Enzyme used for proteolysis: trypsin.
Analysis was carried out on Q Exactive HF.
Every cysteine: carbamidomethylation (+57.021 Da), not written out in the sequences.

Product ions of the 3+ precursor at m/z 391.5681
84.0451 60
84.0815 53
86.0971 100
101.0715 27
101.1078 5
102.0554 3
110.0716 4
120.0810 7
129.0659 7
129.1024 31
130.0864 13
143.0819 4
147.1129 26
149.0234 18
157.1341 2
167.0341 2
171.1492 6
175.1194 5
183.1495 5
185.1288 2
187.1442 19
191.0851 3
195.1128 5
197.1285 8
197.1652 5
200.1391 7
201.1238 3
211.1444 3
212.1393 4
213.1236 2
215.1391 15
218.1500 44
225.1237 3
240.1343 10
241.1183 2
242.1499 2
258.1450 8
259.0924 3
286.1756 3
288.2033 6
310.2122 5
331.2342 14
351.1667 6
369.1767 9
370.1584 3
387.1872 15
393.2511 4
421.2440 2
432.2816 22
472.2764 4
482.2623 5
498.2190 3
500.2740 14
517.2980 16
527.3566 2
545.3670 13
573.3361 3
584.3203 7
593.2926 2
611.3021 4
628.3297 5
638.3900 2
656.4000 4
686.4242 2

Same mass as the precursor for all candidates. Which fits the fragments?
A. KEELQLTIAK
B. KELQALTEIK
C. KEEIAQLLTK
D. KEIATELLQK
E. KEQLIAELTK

A, which is KEELQLTIAK. Number of matched b and y ions: 9 for A, 2 for B, 4 for C, 2 for D and 2 for E.

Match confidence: firm, 99%
Labelled peaks: 84.0451 = immonium E-H2O, 84.0815 = immonium K-NH3, 86.0971 = immonium L/I, 101.0715 = immonium Q, 101.1078 = a1, 102.0554 = immonium E, 129.1024 = y1-H2O, 130.0864 = y1-NH3, 147.1129 = y1, 157.1341 = int. IA-CO, 185.1288 = int. IA, 187.1442 = int. LT-CO, 197.1285 = int. LT-H2O, 200.1391 = y2-H2O, 201.1238 = y2-NH3, 215.1391 = int. LT, 218.1500 = y2, 240.1343 = b2-H2O, 241.1183 = b2-NH3, 242.1499 = int. LQ, 258.1450 = b2, 259.0924 = int. EE, 286.1756 = int. TIA, 331.2342 = y3, 369.1767 = b3-H2O, 370.1584 = b3-NH3, 387.1872 = b3, 432.2816 = y4, 472.2764 = a4, 482.2623 = b4-H2O, 500.2740 = b4, 527.3566 = y5-H2O, 545.3670 = y5, 611.3021 = b5-NH3, 628.3297 = b5, 656.4000 = y6-NH3